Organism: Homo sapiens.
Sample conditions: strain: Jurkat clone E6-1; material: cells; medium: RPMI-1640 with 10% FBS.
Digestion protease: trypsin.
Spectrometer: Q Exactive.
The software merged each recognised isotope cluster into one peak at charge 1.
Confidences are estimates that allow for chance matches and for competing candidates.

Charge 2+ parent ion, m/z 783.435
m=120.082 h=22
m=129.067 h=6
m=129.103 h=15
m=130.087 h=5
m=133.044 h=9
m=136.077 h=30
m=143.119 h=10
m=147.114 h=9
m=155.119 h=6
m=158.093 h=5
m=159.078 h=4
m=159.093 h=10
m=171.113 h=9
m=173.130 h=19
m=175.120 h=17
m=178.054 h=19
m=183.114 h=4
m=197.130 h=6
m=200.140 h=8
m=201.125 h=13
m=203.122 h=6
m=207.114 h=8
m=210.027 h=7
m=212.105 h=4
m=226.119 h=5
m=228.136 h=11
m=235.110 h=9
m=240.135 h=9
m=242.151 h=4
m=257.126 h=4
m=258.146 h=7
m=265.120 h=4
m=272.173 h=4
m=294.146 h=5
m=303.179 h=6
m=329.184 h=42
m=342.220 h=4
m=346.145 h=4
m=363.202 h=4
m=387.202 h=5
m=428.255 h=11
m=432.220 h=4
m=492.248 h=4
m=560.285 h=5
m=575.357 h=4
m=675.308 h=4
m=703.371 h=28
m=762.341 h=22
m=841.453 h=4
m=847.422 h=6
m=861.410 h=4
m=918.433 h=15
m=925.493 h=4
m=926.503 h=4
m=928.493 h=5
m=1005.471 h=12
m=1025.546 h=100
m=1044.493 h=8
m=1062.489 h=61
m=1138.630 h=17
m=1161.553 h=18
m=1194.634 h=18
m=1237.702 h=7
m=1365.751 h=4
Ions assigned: [(175.120, "y1+ +R"), (363.202, "y3+ +ST"), (575.357, "y5+ +LV"), (841.453, "y7+ +HE"), (928.493, "y8+ +S"), (1025.546, "y9+ +P"), (1138.630, "y10+ +L"), (1237.702, "y11+ +V"), (1365.751, "y12+ +Q"), (201.125, "b2+ +SI"), (329.184, "b3+ +Q"), (428.255, "b4+ +V"), (158.093, "y1-NH3+"), (183.114, "b2-H2O+"), (173.130, "a2+")]
Peptide matches:
#1 SIQVLPSHELVSTR	secure, 99%
PTMs: none; Matched intensity: 35%; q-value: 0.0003; From protein: 1-phosphatidylinositol 3-phosphate 5-kinase (PIKFYVE, Q9Y2I7); Precursor neutral mass: 1564.855 Da